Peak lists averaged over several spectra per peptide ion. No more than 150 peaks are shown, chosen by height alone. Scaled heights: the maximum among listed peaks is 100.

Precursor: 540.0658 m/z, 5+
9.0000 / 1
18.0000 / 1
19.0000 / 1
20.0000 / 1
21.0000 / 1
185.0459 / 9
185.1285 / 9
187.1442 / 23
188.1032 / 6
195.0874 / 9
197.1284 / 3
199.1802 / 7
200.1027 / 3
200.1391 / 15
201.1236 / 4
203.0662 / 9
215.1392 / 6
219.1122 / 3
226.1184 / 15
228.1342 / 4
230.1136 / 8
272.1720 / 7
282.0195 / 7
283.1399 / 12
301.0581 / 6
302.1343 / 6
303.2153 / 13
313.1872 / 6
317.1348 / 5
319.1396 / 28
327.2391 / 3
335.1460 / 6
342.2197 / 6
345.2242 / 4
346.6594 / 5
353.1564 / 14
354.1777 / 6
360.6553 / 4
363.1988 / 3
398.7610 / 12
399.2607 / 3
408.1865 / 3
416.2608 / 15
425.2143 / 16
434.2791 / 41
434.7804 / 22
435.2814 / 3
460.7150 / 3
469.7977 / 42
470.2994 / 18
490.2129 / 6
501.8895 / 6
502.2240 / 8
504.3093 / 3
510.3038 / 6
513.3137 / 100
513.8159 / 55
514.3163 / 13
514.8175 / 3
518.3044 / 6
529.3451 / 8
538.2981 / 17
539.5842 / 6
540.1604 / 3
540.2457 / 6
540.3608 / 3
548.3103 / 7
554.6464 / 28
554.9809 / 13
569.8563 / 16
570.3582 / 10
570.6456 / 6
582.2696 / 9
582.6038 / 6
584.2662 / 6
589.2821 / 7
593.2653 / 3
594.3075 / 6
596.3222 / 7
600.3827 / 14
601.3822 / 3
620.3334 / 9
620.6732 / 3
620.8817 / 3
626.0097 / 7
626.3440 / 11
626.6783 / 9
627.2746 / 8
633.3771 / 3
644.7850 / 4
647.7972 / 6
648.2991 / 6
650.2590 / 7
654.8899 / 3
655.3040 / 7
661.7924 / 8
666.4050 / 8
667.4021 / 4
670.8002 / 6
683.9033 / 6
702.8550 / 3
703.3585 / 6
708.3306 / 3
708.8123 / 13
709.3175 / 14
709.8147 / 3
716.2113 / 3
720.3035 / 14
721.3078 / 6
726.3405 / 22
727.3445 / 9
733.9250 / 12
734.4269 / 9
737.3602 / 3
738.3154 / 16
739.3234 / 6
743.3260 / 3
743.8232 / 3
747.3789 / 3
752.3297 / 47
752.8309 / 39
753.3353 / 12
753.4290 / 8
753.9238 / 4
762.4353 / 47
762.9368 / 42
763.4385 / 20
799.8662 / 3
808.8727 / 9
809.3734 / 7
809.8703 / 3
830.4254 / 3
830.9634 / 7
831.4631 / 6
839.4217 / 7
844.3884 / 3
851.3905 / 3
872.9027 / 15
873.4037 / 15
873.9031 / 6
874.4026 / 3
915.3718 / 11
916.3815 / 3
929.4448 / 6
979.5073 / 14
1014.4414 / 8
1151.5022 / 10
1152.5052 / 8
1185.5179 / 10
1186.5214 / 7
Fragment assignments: 319.1396 is y2; 650.2590 is y5; 915.3718 is y7; 1014.4414 is y8; 1151.5022 is y9; 644.7850 is y10^2; 708.8123 is y12^2; 752.3297 is y13^2; 501.8895 is y13^3; 808.8727 is y14^2; 844.3884 is y15^2; 872.9027 is y16^2; 582.2696 is y16^3; 929.4448 is y17^2; 203.0662 is b2; 302.1343 is b3; 584.2662 is b6; 655.3040 is b7; 726.3405 is b8; 839.4217 is b9; 743.3260 is y13-H2O^2; 799.8662 is y14-H2O^2; 708.3306 is b8-H2O; 709.3175 is b8-NH3; 200.1027 is internal GAA; 283.1399 is internal PQG; 313.1872 is internal GAAI; 353.1564 is internal SGAH; 354.1777 is internal PQGA; 425.2143 is internal PQGAA; 538.2981 is internal PQGAAI; 502.2240 is y13^3 isotope; 582.6038 is y16^3 isotope; 727.3445 is b8 isotope; 743.8232 is y13-H2O^2 isotope; 752.8309 is y13^2 isotope; 753.3353 is y13^2 2nd isotope; 809.3734 is y14^2 isotope; 809.8703 is y14^2 2nd isotope; 873.4037 is y16^2 isotope; 873.9031 is y16^2 2nd isotope; 874.4026 is y16^2 3rd isotope; 916.3815 is y7 isotope; 1152.5052 is y9 isotope
Candidate: SDVPQGAAILGAISGAHHVHQMAEHY
Reliability: 99%
Modifications: none; Calculated mass: 2695.2925 Da; From protein: Fructose-bisphosphate aldolase class 2 (fbaA, P0AB71); Position in protein: 76-101; Taxon: Escherichia coli

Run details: This one is from Escherichia coli. The peptide ions were fragmented by HCD.